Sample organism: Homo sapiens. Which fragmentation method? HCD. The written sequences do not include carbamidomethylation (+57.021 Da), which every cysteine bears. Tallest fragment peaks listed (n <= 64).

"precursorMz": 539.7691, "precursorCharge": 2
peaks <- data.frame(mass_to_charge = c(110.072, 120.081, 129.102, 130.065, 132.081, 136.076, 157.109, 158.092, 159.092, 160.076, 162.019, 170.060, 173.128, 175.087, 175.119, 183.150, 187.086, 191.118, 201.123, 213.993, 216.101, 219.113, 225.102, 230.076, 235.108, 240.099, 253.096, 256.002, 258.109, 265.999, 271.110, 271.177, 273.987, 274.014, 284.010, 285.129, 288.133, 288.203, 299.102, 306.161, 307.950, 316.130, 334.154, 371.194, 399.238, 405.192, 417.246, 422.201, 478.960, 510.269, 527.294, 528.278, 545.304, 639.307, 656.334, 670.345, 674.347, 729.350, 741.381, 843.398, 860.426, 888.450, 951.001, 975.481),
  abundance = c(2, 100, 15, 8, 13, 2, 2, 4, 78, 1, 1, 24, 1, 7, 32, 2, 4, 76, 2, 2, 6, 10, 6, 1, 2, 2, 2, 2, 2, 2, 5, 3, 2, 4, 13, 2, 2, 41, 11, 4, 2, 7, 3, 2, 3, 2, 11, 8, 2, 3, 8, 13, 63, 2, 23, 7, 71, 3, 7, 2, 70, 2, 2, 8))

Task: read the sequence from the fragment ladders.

At charge 2+, a precursor m/z of 539.7691 gives a neutral mass of 1077.524 Da.

The y ladder begins at 19.018 (water plus a proton) and is read from the C-terminus:
y1 175.119: +156.101 = R
y2 288.203: +113.084 = L/I
y3 417.246: +129.043 = E
y4 545.304: +128.058 = Q
y5 674.347: +129.043 = E
y6 860.426: +186.079 = W
Beyond the last y ion, up to the whole peptide (MH+): 218.10 = a gap that may be A + F (this step gives no order)

For the b series, read from the N-terminus and start from a proton (1.007):
b2 219.113: +218.106 = a gap that may be A + F (this step gives no order)
b3 405.192: +186.079 = W

Together the steps give {218.106}WEQELR, with each open stretch written as its mass. Each L may be isoleucine.

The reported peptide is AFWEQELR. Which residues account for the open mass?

- AF: calculated 218.106, observed 218.106
The peptide's calculated mass is 1077.524 Da.

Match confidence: 0.99
Marked peaks:
120.081,immonium F
157.109,y_1-H2O+
158.092,y_1-NH3+
159.092,immonium W
175.119,y_1+
191.118,a_2+
219.113,b_2+
240.099,int. EQ-H2O
258.109,int. EQ
271.177,y_2-NH3+
288.133,int. WE-CO
288.203,y_2+
306.161,int. FW-CO
316.130,int. WE
334.154,int. FW
371.194,int. QEL
399.238,y_3-H2O+
405.192,b_3+
417.246,y_3+
422.201,y_6-NH3++
527.294,y_4-H2O+
528.278,y_4-NH3+
545.304,y_4+
656.334,y_5-H2O+
674.347,y_5+
843.398,y_6-NH3+
860.426,y_6+